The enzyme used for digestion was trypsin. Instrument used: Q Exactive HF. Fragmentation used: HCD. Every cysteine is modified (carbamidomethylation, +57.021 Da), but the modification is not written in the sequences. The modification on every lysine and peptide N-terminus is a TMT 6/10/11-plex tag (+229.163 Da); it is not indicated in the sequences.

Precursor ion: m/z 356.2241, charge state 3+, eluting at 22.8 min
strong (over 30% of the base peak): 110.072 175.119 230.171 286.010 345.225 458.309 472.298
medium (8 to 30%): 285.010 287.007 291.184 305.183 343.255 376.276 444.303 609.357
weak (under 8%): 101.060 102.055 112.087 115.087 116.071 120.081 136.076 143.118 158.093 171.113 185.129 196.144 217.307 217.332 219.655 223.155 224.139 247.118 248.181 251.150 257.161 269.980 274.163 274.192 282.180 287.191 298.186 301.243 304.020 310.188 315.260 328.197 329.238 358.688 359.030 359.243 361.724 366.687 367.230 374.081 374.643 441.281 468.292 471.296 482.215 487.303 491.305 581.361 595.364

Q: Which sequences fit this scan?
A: {"IEHLAVR": "95%", "LEHLAVR": "5%"}
The I/L forms fit the peaks equally well.

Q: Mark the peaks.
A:
y1	175.119
y3	345.225
y4	458.309
y5	595.364
y5^2	298.186
b1	343.255
b2	472.298
b3	609.357
b3^2	305.183
b4^2	361.724
y1-NH3	158.093
y2-NH3	257.161
y3-NH3	328.197
y4-NH3	441.281
a1	315.260
a2	444.303
a3	581.361
int AV-CO	143.118
int AV	171.113
int LA	185.129
int HL-CO	223.155
int HL	251.150
imm(E)	102.055
imm(H)	110.072
imm(R-NH3)	112.087
cleaved tag	230.171

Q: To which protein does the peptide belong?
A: E3 SUMO-protein ligase RanBP2 (Ranbp2, A0A8I5YC36), residues 2291 to 2297 (not unique: other genes encoding it, 2).

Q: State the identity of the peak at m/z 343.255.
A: mz=343.255; ion=b1; description=the first residue (I), charge 1+